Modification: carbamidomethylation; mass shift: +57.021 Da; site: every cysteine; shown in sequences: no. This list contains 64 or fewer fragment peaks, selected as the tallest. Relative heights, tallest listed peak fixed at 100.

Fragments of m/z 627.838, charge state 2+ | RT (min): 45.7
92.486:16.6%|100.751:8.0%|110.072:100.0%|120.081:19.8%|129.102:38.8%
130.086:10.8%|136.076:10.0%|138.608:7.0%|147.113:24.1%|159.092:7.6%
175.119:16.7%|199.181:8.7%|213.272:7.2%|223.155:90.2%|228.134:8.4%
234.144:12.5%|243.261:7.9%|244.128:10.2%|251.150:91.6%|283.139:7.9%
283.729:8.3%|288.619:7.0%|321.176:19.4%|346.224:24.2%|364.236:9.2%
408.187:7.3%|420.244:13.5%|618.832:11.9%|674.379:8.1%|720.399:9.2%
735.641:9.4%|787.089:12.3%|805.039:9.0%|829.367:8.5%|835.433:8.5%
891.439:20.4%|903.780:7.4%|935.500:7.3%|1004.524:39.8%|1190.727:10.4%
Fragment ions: 147.113 [y1 +K], 234.144 [y2 +S], 321.176 [y3 +S], 420.244 [y4 +V], 891.439 [y9], 1004.524 [y10 +I], 251.150 [b2 +HL], 364.236 [b3 +I], 720.399 [b7], 835.433 [b8 +D], 129.102 [y1-H2O], 130.086 [y1-NH3], 346.224 [b3-H2O], 223.155 [a2], 618.832 [prec-H2O²⁺], 228.134 [internal-IGG], 110.072 [H immonium]
Sequence: HLIGGLEDVSSK
Certainty: 99%
Modifications: none
Calculated mass: 1253.6616 Da
Bonds covered: 7 of 11
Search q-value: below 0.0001
Residues the ladder does not order: H1-L2, G4-E7

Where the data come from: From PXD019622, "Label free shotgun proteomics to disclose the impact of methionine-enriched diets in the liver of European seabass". Derived from Dicentrarchus labrax. Sample details: material: liver; time: 85 days of feeding. The enzyme used for digestion was trypsin. The spectra were recorded on Q Exactive.